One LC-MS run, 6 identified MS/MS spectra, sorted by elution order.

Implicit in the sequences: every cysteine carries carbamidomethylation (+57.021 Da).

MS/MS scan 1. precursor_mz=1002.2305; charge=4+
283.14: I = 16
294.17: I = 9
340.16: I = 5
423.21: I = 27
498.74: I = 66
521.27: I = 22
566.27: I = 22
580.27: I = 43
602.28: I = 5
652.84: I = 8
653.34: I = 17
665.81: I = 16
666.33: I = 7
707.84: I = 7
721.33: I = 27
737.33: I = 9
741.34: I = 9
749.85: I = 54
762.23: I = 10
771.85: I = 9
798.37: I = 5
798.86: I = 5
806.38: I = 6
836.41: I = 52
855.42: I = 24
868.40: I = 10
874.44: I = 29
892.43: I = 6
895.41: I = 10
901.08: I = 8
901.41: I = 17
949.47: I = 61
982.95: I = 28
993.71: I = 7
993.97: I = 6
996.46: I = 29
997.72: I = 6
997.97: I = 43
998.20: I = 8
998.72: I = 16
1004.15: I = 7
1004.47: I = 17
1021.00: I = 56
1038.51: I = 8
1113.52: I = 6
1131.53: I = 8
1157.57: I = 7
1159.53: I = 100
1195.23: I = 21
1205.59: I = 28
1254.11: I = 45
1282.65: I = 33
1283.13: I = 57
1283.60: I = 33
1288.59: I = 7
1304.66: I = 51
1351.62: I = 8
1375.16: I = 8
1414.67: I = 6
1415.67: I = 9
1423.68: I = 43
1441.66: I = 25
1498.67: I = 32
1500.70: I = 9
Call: RHEPYGQQYPGQGPPSGQPPYGGHQPGLYPQQPNYK selected as M+1
Estimated probability: 0.90
Taxon: Homo sapiens
Assignments: 283.14 -> internal PGQ | 294.17 -> b2 | 340.16 -> internal QPN | 423.21 -> b3 | 498.74 -> b8 2+ | 521.27 -> y4 | 580.27 -> b9 2+ | 652.84 -> y11 2+ | 653.34 -> y11 2+ isotope | 721.33 -> b12 2+ | 741.34 -> b13-NH3 2+ | 749.85 -> b13 2+ | 798.37 -> b14 2+ | 836.41 -> y23 3+ | 855.42 -> y24 3+ | 868.40 -> b7 | 874.44 -> y7 | 901.08 -> b25 3+ | 901.41 -> b25 3+ isotope | 949.47 -> y27 3+ | 982.95 -> b18 2+ | 996.46 -> b8 | 997.72 -> parent-NH3 4+ | 997.97 -> parent-NH3 4+ isotope | 1021.00 -> y18 2+ | 1113.52 -> y20 2+ | 1131.53 -> a9 | 1159.53 -> b9 | 1205.59 -> y22 2+ | 1254.11 -> y23 2+ | 1283.60 -> y35 3+ | 1304.66 -> y11 | 1375.16 -> y26 2+ | 1414.67 -> y27-H2O 2+ | 1423.68 -> y27 2+ | 1441.66 -> b12 | 1498.67 -> b13

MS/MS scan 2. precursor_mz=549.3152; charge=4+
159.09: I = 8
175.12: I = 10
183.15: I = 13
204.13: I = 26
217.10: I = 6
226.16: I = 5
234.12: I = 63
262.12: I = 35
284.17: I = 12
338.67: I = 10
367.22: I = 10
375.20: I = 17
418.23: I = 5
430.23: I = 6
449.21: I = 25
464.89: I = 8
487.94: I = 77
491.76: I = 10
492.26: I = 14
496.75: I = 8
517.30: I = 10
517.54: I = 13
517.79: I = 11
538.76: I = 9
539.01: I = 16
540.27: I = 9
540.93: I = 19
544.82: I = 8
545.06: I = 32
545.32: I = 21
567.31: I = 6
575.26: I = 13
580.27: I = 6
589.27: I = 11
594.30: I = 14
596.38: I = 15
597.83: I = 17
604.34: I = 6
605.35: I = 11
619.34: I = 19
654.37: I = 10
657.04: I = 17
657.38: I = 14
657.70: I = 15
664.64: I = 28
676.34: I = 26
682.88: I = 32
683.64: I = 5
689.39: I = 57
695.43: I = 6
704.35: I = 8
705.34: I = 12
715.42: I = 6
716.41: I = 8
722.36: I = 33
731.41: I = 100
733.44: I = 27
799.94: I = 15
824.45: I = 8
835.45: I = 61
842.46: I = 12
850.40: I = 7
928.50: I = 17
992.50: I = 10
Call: KPIGSLHPGLGCVLSLPHRR
Estimated probability: 0.90
Mass error: -0.0 ppm
Taxon: Homo sapiens
Assignments: 175.12 -> y1 | 226.16 -> b2 | 367.22 -> b7 2+ | 487.94 -> y13 3+ | 517.30 -> y19 4+ | 517.54 -> y19 4+ isotope | 517.79 -> y19 4+ 2nd isotope | 544.82 -> parent-H2O 4+ | 545.06 -> parent-NH3 4+ | 596.38 -> b6 | 597.83 -> y10 2+ | 605.35 -> internal PIGSLH | 619.34 -> y17 3+ | 654.37 -> y11 2+ | 657.04 -> y18 3+ | 682.88 -> y12 2+ | 689.39 -> y19 3+ | 715.42 -> b7-H2O | 716.41 -> b7-NH3 | 731.41 -> y13 2+ | 733.44 -> b7 | 799.94 -> y14 2+ | 928.50 -> y17 2+

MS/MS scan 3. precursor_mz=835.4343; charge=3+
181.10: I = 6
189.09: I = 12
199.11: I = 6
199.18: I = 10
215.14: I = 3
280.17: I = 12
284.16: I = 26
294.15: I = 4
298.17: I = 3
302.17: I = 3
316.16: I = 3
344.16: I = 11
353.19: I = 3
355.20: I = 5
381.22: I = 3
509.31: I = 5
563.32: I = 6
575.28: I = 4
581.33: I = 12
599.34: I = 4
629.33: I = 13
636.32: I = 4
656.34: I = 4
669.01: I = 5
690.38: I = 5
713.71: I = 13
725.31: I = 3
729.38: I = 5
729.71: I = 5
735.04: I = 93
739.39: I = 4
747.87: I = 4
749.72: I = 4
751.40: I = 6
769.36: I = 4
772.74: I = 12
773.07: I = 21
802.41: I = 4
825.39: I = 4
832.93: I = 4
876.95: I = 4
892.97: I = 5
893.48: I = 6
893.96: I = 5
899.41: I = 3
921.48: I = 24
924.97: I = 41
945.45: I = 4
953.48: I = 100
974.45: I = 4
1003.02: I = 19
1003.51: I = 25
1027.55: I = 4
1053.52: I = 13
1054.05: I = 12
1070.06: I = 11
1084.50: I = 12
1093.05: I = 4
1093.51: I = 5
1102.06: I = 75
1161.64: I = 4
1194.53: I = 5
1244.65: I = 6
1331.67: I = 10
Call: TSLPTVGPSGLYSPSTNRGPIQM(ox)K
Estimated probability: 0.90
Mass error: +2.8 ppm
Taxon: Homo sapiens
Assignments: 181.10 -> internal PT-H2O | 189.09 -> b2 | 199.11 -> internal PT | 280.17 -> internal SLP-H2O | 284.16 -> b3-H2O | 294.15 -> y2 | 298.17 -> internal SLP | 302.17 -> b3 | 355.20 -> internal PTVG | 381.22 -> b4-H2O | 581.33 -> b6-H2O | 599.34 -> b6 | 735.04 -> y21 3+ | 747.87 -> y13 2+ | 772.74 -> y22 3+ | 773.07 -> y22 3+ isotope | 832.93 -> y15 2+ | 892.97 -> y17-CH4SO 2+ | 921.48 -> y18-CH4SO 2+ | 924.97 -> y17 2+ | 953.48 -> y18 2+ | 1003.02 -> y19 2+ | 1053.52 -> y20 2+ | 1070.06 -> y21-CH4SO 2+ | 1093.05 -> y21-H2O 2+ | 1102.06 -> y21 2+ | 1244.65 -> y11 | 1331.67 -> y12

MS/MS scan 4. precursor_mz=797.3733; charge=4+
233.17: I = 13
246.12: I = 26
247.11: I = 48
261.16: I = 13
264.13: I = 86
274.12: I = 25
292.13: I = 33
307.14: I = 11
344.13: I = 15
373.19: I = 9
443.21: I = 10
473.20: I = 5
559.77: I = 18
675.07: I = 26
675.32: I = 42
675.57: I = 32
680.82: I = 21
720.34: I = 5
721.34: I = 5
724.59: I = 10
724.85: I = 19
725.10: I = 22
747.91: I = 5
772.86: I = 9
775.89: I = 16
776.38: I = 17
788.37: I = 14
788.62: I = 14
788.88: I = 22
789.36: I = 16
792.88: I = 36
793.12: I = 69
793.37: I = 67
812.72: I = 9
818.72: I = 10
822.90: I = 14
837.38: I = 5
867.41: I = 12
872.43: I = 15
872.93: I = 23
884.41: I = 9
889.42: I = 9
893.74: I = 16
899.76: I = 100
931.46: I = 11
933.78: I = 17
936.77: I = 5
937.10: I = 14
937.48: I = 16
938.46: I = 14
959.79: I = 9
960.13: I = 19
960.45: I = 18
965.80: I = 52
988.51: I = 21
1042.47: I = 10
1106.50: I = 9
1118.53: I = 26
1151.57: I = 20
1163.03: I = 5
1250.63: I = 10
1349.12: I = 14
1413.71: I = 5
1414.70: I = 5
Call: QYPTPFQLQCHIESTHTPHEFSTICK
Estimated probability: 0.90
Mass error: -1.8 ppm
Taxon: Homo sapiens
Assignments: 264.13 -> a2 | 274.12 -> b2-H2O | 292.13 -> b2 | 307.14 -> y2 | 373.19 -> internal PFQ | 473.20 -> b4-NH3 | 559.77 -> y9 2+ | 720.34 -> y12-H2O 2+ | 724.59 -> y24 4+ | 724.85 -> y24 4+ isotope | 725.10 -> y24 4+ 2nd isotope | 772.86 -> y13 2+ | 792.88 -> parent-H2O 4+ | 793.12 -> parent-NH3 4+ | 793.37 -> parent-NH3 4+ isotope | 837.38 -> y14 2+ | 867.41 -> y21 3+ | 884.41 -> y7 | 889.42 -> b22 3+ | 899.76 -> y22 3+ | 965.80 -> y24 3+ | 1042.47 -> y17 2+ | 1106.50 -> y18 2+ | 1118.53 -> y9 | 1163.03 -> y19 2+ | 1349.12 -> y22 2+

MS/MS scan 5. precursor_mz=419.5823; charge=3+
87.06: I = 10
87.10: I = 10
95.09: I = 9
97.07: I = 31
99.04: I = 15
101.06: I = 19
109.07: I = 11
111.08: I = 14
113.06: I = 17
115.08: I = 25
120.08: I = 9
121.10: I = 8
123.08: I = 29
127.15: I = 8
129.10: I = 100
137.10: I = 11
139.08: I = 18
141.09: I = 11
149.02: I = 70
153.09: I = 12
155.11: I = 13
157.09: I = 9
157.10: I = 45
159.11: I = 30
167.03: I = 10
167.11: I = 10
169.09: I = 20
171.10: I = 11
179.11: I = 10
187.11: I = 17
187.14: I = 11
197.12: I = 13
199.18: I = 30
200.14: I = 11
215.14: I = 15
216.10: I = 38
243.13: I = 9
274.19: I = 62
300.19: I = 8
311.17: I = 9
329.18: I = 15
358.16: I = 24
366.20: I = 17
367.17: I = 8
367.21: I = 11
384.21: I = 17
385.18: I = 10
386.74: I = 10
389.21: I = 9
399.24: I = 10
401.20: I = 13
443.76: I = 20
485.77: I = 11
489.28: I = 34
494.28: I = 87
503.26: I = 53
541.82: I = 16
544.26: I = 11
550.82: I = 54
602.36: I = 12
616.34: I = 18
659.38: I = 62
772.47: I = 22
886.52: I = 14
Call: (carb)-LLTNLGLGERK
Estimated probability: 0.99
Mass error: +0.2 ppm
Taxon: Homo sapiens
Assignments: 87.06 -> N immonium | 129.10 -> a1 | 157.10 -> b1 | 311.17 -> internal LTN-H2O | 329.18 -> internal LTN | 386.74 -> y7 2+ | 443.76 -> y8 2+ | 485.77 -> y9-NH3 2+ | 489.28 -> y4 | 494.28 -> y9 2+ | 541.82 -> y10-H2O 2+ | 550.82 -> y10 2+ | 602.36 -> y5 | 659.38 -> y6 | 772.47 -> y7 | 886.52 -> y8

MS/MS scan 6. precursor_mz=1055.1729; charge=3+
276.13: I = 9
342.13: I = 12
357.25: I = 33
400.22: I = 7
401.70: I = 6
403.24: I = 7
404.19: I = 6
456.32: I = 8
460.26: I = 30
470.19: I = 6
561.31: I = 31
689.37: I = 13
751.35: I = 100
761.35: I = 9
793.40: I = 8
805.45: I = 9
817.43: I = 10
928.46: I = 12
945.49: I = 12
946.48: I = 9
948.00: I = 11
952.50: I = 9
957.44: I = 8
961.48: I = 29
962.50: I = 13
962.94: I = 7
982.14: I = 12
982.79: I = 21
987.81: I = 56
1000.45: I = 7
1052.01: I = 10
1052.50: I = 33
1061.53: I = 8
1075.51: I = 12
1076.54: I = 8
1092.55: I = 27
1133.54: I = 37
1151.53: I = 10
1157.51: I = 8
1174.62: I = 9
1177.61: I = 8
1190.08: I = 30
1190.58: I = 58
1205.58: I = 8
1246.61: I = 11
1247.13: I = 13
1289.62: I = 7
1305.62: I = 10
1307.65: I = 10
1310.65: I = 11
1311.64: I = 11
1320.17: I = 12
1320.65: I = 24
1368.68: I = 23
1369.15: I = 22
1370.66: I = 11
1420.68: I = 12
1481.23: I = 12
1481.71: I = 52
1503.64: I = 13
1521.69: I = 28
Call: SNPEDQILYQTERYNEETFGYEVPIK selected as M+1
Estimated probability: 0.90
Taxon: Homo sapiens
Assignments: 357.25 -> y3 | 456.32 -> y4 | 805.45 -> y7 | 928.46 -> y15-H2O 2+ | 952.50 -> y8 | 987.81 -> y24 3+ | 1052.01 -> y17 2+ | 1052.50 -> y17 2+ isotope | 1133.54 -> y18 2+ | 1190.08 -> y19 2+ | 1190.58 -> y19 2+ isotope | 1246.61 -> y20 2+ | 1289.62 -> b11 | 1310.65 -> y21 2+ | 1311.64 -> y11 | 1481.23 -> y24 2+

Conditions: Species: Homo sapiens. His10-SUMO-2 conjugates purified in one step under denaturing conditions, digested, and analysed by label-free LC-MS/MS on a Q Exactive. The enzyme used for digestion was trypsin. The fragmentation method was HCD.